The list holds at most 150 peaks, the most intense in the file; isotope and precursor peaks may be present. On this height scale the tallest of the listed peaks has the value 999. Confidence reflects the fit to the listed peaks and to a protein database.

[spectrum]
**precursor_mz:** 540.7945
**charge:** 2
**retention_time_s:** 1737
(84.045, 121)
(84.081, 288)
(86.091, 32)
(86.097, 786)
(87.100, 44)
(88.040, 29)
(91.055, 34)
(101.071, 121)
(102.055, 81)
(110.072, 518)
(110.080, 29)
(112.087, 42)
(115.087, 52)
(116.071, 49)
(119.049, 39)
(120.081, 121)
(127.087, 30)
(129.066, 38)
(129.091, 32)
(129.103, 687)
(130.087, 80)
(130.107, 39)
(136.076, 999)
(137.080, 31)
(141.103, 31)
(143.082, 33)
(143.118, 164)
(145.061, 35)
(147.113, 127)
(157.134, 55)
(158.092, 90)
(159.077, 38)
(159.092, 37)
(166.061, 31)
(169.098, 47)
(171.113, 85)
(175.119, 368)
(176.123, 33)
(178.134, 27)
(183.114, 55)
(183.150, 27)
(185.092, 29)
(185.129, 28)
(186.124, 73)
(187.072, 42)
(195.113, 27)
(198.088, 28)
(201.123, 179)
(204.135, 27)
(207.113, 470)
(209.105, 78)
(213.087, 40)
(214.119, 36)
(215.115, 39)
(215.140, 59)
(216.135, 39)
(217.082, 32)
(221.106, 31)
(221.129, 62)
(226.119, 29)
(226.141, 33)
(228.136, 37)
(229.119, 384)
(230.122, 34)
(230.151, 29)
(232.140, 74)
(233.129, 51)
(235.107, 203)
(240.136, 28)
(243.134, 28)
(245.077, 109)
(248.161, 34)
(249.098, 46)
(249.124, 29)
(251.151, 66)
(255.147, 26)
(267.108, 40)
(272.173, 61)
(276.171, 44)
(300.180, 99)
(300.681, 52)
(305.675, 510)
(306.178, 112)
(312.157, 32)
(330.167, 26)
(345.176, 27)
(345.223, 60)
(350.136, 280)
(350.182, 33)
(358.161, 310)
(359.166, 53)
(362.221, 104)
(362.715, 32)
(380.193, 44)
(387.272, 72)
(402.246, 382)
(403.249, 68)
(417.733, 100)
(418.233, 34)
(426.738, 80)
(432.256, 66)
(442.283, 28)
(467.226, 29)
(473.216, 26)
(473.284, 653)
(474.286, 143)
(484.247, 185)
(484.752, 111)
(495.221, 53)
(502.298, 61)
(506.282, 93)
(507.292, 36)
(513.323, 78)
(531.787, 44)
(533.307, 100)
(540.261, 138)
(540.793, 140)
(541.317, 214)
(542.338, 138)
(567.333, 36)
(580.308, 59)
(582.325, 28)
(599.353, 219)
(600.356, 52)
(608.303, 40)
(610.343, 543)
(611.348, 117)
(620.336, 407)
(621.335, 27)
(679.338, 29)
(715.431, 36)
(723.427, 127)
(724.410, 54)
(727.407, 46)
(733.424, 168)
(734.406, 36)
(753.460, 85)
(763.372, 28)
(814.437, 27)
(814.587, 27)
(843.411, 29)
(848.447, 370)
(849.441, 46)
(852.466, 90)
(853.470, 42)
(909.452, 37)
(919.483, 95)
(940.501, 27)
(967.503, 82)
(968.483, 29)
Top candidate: IDELHAGLGR, confident
Mods: none | Elemental formula: C46H77N15O15 | Calculated monoisotopic mass: 1079.5724 Da | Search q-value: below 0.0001 | Neutral mass: 1079.574 Da
Fragment matches: E-18 immonium 84.045; L/I immonium 86.097; L/I immonium isotope 87.100; D immonium 88.040; int(AG-28) 101.071; E immonium 102.055; H immonium 110.072; R-17 immonium 112.087; int(AG) 129.066; int(GL-28) 143.118; y(1)-17 158.092; int(GL) 171.113; y(1) 175.119; y(1) isotope 176.123; a(2) 201.123; int(HA) 209.105; y(2)-17 215.115; int(EL-28) 215.140; int(DE-28) 217.082; int(GLG) 228.136; b(2) 229.119; b(2) isotope 230.122; y(2) 232.140; int(EL) 243.134; int(DE) 245.077; int(LH) 251.151; y(6)^2 305.675; y(6)^2 isotope 306.178; a(3) 330.167; y(3) 345.223; b(3) 358.161; b(3) isotope 359.166; y(7)^2 362.221; int(ELH) 380.193; y(4) 402.246; y(4) isotope 403.249; y(8)-18^2 417.733; y(8)-18^2 isotope 418.233; y(8)^2 426.738; y(5) 473.284; y(5) isotope 474.286; y(9)^2 484.247; y(9)^2 isotope 484.752; int(DELH) 495.221; precursor-18^2 531.787; precursor^2 540.793; a(5) 580.308; b(5) 608.303; y(6) 610.343; y(6) isotope 611.348; b(6) 679.338; y(7) 723.427; y(8) 852.466; y(8) isotope 853.470; y(9) 967.503

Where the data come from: Sample origin: Streptomyces peucetius subsp. caesius. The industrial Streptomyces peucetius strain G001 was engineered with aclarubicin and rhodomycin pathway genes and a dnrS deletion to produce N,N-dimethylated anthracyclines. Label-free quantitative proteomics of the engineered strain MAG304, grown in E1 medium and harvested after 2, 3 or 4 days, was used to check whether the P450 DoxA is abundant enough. Proteolytic enzyme: trypsin. Data were collected with HCD fragmentation on Q Exactive HF.